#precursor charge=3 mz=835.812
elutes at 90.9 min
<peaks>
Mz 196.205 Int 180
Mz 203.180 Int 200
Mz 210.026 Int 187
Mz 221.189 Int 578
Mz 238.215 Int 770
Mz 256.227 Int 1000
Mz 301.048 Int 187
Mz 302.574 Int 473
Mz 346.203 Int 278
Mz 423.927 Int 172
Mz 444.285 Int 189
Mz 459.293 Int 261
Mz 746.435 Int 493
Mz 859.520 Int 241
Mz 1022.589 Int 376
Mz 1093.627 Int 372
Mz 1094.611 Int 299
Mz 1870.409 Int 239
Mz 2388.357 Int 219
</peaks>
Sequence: AVITTGLVLSQESLAYISSLLQAK
Match probability: 0.90
Explained intensity: 30% | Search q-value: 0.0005 | Neutral mass: 2504.414 Da | Residues whose order the peaks leave open: A1-L14, S18-L20, Q22-K24
Annotated peaks: y3+ (346.20), y4+ (459.29), y7+ (746.44), y8+ (859.52), y9+ (1022.59), y10+ (1093.63)

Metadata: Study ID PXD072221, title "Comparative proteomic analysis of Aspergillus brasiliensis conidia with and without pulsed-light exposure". Derived from Aspergillus brasiliensis CBS 101740. Recorded for this sample: strain: CBS 101740; material: conidia; treatment: pulsed light; dose: 1.24 J/cm2. The enzyme used for digestion was trypsin. Instrument = Q Exactive HF.